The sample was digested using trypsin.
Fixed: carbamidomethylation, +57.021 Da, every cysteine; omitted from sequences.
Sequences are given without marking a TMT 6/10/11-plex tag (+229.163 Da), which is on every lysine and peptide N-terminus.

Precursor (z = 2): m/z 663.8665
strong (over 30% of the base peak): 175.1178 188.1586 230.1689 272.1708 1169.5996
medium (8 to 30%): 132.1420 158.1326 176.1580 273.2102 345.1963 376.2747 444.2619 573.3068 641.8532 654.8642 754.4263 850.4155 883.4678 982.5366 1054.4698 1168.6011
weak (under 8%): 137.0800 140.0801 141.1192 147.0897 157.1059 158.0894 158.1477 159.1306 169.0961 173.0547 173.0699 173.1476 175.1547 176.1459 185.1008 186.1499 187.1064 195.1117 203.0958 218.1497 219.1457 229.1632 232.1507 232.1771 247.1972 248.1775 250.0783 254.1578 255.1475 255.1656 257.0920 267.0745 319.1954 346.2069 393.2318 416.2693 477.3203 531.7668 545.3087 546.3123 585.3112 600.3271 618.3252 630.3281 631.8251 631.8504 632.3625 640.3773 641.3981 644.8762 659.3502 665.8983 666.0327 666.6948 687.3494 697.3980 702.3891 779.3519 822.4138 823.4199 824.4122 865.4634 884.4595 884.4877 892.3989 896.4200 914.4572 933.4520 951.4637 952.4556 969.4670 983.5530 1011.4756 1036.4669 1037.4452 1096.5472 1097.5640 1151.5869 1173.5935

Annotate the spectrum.
376.2747 y1 +K, 477.3203 y2 +T, 754.4263 y5 +GGY, 883.4678 y6 +E, 982.5366 y7 +V, 345.1963 b1 +D, 444.2619 b2 +V, 573.3068 b3 +E, 630.3281 b4 +G, 687.3494 b5 +G, 850.4155 b6 +Y, 951.4637 b7 +T, 865.4634 y6-18, 933.4520 b7-18, 416.2693 a2, 545.3087 a3, 659.3502 a5, 822.4138 a6, 654.8642 prec-18^2+, 230.1689 intact tag

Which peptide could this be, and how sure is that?
DVEGGYTK, probability 0.99

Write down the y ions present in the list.
y1, y2, y5, y6 and y7.

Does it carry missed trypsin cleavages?
Missed cleavages: none.